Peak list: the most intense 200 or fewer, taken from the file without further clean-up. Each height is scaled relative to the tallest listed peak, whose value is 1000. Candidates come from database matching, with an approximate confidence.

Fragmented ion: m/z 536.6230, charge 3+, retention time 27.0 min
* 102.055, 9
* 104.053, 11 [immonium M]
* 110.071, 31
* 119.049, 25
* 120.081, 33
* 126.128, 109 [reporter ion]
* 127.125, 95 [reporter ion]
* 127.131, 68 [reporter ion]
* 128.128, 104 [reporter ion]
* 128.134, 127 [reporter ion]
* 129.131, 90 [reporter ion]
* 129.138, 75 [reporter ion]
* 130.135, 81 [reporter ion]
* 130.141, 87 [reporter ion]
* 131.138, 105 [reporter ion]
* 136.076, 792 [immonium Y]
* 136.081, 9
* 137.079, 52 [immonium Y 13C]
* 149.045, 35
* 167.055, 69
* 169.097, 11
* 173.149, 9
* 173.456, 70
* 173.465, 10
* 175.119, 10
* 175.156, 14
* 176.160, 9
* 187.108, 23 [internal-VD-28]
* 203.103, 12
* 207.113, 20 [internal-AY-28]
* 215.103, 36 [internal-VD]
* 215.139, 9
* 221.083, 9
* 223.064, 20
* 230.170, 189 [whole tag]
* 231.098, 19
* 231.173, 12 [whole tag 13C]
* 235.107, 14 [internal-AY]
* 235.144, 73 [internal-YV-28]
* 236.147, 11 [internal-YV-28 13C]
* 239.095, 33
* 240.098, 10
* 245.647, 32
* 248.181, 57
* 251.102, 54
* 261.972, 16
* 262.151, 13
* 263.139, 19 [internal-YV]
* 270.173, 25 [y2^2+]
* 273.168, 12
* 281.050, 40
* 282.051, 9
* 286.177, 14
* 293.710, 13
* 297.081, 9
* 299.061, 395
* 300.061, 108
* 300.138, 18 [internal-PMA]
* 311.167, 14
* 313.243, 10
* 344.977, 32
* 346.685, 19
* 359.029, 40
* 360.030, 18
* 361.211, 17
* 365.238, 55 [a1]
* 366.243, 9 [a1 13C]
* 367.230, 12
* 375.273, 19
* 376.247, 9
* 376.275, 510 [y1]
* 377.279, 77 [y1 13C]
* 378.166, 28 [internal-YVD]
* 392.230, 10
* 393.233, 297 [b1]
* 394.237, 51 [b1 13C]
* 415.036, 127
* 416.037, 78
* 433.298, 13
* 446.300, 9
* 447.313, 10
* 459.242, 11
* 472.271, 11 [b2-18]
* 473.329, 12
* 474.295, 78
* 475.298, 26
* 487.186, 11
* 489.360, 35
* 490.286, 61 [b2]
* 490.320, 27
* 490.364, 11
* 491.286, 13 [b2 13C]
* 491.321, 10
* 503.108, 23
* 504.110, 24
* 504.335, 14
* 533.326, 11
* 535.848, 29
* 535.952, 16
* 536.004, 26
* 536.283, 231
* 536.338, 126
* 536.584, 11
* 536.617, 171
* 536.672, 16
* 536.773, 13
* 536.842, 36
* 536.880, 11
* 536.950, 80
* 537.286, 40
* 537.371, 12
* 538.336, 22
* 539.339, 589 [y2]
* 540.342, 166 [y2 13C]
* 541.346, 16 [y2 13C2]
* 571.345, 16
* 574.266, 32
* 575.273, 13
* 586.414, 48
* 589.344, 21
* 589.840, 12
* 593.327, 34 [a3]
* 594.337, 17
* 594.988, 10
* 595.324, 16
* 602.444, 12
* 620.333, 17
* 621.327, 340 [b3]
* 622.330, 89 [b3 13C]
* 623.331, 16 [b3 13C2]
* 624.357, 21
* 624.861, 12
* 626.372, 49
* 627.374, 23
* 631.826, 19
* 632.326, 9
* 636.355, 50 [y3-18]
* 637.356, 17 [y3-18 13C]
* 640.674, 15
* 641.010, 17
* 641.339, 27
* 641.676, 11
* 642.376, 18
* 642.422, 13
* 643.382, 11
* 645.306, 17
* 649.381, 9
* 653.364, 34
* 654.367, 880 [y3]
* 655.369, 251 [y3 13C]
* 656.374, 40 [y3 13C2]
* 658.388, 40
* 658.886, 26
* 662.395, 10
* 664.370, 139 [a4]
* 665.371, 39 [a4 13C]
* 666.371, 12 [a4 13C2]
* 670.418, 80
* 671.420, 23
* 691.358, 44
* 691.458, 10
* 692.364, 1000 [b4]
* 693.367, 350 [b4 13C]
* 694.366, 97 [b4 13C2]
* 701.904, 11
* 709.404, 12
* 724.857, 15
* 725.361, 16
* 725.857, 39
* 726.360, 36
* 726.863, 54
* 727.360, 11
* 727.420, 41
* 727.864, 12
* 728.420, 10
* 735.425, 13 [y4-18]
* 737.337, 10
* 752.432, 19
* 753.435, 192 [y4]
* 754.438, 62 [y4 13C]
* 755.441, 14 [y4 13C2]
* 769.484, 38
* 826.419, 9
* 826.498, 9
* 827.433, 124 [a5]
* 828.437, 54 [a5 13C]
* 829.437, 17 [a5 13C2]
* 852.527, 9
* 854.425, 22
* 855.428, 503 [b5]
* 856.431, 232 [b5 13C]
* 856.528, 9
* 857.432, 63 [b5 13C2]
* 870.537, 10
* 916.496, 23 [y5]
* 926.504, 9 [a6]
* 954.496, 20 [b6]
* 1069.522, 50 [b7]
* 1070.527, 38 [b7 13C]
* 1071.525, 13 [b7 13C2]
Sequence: [+229.1629]-YPMAYVDYK[+229.1629] - 99%
Elemental formula: C71[13C]8H116N12[15N]2O19S; Calculated mass: 1606.8471 Da; Matched intensity: 69%; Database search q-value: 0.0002; Measured neutral mass: 1606.847 Da

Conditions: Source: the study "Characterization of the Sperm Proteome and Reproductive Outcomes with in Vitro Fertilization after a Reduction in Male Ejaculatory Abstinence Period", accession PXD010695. Source organism: Homo sapiens. Cleaved with trypsin. Note that the data were acquired on Orbitrap Fusion with HCD fragmentation.